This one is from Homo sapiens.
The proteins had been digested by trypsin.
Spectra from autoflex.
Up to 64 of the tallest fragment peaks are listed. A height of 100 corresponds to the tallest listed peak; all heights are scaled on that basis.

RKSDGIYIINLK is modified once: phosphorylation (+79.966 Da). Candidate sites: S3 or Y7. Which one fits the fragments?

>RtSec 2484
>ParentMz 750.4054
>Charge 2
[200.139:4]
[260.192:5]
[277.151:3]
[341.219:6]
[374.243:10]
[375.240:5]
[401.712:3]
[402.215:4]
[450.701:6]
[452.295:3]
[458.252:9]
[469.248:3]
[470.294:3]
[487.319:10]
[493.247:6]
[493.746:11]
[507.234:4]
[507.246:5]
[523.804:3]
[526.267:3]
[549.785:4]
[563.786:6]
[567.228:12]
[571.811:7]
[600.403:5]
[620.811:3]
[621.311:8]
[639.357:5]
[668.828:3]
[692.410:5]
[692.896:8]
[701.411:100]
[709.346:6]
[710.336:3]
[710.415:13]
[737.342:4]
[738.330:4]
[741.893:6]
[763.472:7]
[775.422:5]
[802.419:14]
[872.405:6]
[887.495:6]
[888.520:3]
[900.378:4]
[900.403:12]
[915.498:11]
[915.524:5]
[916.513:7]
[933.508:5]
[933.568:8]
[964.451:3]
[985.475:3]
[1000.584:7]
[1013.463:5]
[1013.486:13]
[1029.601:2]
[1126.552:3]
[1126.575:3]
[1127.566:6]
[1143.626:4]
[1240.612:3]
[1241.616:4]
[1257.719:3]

S3 is the site: RKS(ph)DGIYIINLK. A fit to b4 at 567.228, y6 at 763.472 and y8 at 933.568 is obtained with S3 and not with Y7.

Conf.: 99%
Peak annotations: 260.19 y2, 374.24 y3, 487.32 y4, 600.40 y5, 763.47 y6, 933.57 y8, 567.23 b4, 737.34 b6, 900.40 b7, 450.70 b7^2, 1013.49 b8, 507.25 b8^2, 1126.58 b9, 563.79 b9^2, 1240.61 b10, 620.81 b10^2, 470.29 y4-NH3, 469.25 b4-H3PO4, 526.27 b5-H3PO4, 639.36 b6-H3PO4, 802.42 b7-H3PO4, 401.71 b7-H3PO4^2, 915.50 b8-H3PO4, 458.25 b8-H3PO4^2, 571.81 b10-H3PO4^2, 668.83 b11-NH3^2, 709.35 a6, 872.41 a7, 701.41 parent-H3PO4^2, 741.89 parent-NH3^2, 341.22 int IIN, 1241.62 b10+i